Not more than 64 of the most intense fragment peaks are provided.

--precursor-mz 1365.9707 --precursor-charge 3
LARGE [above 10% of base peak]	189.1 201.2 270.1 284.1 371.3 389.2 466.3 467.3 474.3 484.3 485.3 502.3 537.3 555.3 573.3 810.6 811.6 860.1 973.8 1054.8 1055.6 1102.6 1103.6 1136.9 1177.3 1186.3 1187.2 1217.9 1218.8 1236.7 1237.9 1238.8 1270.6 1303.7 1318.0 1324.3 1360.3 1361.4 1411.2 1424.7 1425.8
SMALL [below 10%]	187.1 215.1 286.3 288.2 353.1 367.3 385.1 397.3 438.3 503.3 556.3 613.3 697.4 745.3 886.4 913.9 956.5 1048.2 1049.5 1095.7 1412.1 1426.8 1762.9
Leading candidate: STVTLAGDSEAEDCAGDWRADVGAVPEGSFPSTYKEHLK (confidence 90%)
Modifications: none; Molecular formula: C176H267N47O64S; Explained intensity: 42%; Bonds covered: 12 of 38; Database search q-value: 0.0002; Source protein: Protein Shroom2 (Shroom2, A2ALU4); Location: 668-706; Precursor neutral mass: 4094.890 Da
Ion assignments:
  397.3 y3
  1102.6 y9
  697.4 y12++
  810.6 y14++
  860.1 y15++
  1237.9 y22++
  1236.7 y35+++
  1270.6 y36+++
  189.1 b2
  288.2 b3
  389.2 b4
  502.3 b5
  573.3 b6
  745.3 b8
  270.1 b3-H2O
  371.3 b4-H2O
  484.3 b5-H2O
  555.3 b6-H2O
  613.3 b7-NH3
  474.3 a5
  1360.3 prec-H2O+++
  485.3 b5-H2O 13C
  1103.6 y9 13C

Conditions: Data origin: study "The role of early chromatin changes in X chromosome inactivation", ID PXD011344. Organism(s): Mus musculus. Experimental condition: strain: TX1072 female embryonic stem cell line or derived clone; material: embryonic stem cell nuclear extract; extract: anti-FLAG immunoprecipitation, on-bead digest. Protease for the digest: trypsin. Mass spectrometer: Orbitrap Fusion. Fragmentation method: HCD. MS2 resolution: low (0.5 m/z tolerance).